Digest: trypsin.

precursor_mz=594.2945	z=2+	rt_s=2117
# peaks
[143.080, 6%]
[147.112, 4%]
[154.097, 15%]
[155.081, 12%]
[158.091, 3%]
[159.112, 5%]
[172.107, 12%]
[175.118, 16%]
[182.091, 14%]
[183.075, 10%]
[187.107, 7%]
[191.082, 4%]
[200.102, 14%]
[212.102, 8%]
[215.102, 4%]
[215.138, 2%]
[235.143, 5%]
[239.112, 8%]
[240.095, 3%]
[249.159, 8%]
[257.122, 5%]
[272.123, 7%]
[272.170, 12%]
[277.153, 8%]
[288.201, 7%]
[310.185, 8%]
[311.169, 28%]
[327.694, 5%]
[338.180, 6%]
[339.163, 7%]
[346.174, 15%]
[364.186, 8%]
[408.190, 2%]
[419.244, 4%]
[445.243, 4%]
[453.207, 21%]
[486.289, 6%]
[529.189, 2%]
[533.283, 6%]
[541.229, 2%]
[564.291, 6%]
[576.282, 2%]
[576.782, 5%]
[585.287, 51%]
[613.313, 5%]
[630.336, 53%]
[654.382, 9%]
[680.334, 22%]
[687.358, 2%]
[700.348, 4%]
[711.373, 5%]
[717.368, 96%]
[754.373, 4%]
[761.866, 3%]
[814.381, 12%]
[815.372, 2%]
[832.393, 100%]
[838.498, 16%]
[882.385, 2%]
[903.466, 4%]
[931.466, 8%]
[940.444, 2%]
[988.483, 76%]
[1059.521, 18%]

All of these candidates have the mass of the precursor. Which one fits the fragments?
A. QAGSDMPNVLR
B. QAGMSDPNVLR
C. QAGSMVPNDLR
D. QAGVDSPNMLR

Candidate D. Count of matched b and y ions: 7 for A, 7 for B, 7 for C and 12 for D.

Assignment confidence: very strong, 99%
Marked peaks:
mz,ion
175.118,y1
288.201,y2
419.244,y3
533.283,y4
630.336,y5
717.368,y6
832.393,y7
931.466,y8
988.483,y9
1059.521,y10
200.102,b2
257.122,b3
158.091,y1-NH3
613.313,y5-NH3
700.348,y6-NH3
814.381,y7-H2O
815.372,y7-NH3
408.190,y7-NH3(2+)
182.091,b2-H2O
183.075,b2-NH3
239.112,b3-H2O
240.095,b3-NH3
338.180,b4-H2O
339.163,b4-NH3
453.207,b5-H2O
172.107,a2
585.287,prec-H2O(2+)
187.107,internal-VD-CO
212.102,internal-PN
215.102,internal-VD
272.123,internal-GVD